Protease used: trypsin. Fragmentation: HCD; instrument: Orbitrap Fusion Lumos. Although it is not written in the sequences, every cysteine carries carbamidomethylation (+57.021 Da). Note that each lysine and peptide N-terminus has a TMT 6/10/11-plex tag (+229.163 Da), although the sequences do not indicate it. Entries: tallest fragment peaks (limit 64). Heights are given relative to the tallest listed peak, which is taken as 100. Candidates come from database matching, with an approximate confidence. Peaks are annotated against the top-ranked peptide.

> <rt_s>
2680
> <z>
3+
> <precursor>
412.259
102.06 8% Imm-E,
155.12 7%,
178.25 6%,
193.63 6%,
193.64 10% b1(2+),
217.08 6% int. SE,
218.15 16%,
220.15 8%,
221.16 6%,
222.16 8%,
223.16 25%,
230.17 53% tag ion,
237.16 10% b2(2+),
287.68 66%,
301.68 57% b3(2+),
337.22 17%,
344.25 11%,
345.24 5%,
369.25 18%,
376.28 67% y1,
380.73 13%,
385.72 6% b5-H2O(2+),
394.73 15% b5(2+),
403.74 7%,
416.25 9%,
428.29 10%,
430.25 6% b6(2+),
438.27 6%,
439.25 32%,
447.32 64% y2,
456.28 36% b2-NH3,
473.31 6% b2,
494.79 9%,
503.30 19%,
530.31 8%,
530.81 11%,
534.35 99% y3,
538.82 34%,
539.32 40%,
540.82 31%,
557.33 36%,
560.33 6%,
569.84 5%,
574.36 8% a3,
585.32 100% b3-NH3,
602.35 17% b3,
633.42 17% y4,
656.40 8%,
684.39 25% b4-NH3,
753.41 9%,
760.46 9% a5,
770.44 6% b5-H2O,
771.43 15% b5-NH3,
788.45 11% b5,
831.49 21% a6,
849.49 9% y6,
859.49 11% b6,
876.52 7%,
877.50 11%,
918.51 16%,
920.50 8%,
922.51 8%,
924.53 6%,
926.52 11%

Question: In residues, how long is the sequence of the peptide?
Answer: Peptide length = 7 residues.

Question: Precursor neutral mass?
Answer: Multiplying (m/z − 1.00728) by 3 gives a neutral mass of 1233.755 Da.

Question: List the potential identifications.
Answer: RSEVSAK (prob. 99%)

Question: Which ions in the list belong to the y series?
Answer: y1, y2, y3, y4 and y6.

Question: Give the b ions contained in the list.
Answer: b1, b2, b3, b5 and b6.

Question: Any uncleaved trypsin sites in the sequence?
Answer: 1 found, after R1.